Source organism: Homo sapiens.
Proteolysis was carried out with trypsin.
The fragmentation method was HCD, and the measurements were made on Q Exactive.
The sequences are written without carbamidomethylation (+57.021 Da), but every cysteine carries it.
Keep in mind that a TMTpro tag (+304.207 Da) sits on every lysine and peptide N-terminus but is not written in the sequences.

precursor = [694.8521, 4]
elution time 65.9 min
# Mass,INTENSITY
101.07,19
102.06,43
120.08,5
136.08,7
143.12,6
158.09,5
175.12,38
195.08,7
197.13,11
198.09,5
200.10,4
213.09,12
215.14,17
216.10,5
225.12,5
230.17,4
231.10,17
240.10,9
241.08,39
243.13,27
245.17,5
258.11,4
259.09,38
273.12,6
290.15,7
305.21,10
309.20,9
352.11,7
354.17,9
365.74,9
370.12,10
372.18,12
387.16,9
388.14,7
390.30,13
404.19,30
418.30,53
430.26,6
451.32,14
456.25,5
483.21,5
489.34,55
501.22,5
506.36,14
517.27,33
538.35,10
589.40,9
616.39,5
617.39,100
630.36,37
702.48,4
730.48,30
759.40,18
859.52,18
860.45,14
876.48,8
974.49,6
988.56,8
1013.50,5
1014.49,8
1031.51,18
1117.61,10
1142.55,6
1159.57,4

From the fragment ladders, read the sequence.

For the precursor at m/z 694.8521 in charge state 4+, the neutral mass is 2775.379 Da.

y ladder as read from the C-terminus, with water plus a proton (19.018) as the base:
y1 175.12: +156.10 = R
y2 290.15: +115.03 = D
y3 404.19: +114.04 = N
y4 517.27: +113.08 = L/I
y5 630.36: +113.09 = L/I
y6 759.40: +129.04 = E
y7 860.45: +101.05 = T
y8 974.49: +114.04 = N
y9 1031.51: +57.02 = G
y10 1159.57: +128.06 = Q
Gap between the last y ion and the whole peptide (MH+): 1616.82 = an unresolved gap

Starting from a proton (1.007), the b series reads from the N-terminus:
b1 418.30: +417.29 = L/I with the terminal +304.21
b2 489.34: +71.04 = A
b3 617.39: +128.05 = Q
b4 730.48: +113.09 = L/I
b5 859.52: +129.04 = E
b6 988.56: +129.04 = E
b7 1117.61: +129.05 = E

From b 1117.61, y 1159.57 and the neutral mass: 500.21 = an unresolved gap

These singly charged ions give only part of the sequence: LAQLEEE{500.21}QGNTELLNDR. Each L may be isoleucine.

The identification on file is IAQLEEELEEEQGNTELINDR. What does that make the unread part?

500.21 = LEEE (calculated 500.212)
The peptide's calculated mass is 2775.374 Da.

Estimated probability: 0.99
Annotation: {"617.39": "b3", "489.34": "b2", "418.30": "b1", "102.06": "imm E", "241.08": "EE-H2O internal", "175.12": "y1", "259.09": "EE internal", "630.36": "y5", "517.27": "y4", "404.19": "y3", "730.48": "b4", "243.13": "LE internal", "101.07": "imm Q", "759.40": "y6", "859.52": "b5", "1031.51": "y9", "231.10": "TE internal", "215.14": "LE-CO internal", "860.45": "y7", "390.30": "a1", "213.09": "TE-H2O internal", "372.18": "LEE internal", "370.12": "EEE-H2O internal", "305.21": "intact tag", "1117.61": "b7", "387.16": "y3-NH3", "354.17": "LEE-H2O internal", "240.10": "EQ-H2O internal", "589.40": "a3", "988.56": "b6", "1014.49": "y9-NH3", "388.14": "EEE internal", "290.15": "y2", "1142.55": "y10-NH3", "974.49": "y8", "273.12": "y2-NH3", "456.25": "LIND internal", "225.12": "LE-H2O internal", "158.09": "y1-NH3", "1013.50": "y9-H2O", "501.22": "LEEE internal", "216.10": "NT internal", "198.09": "NT-H2O internal", "258.11": "EQ internal", "1159.57": "y10", "200.10": "AQ internal", "702.48": "a4"}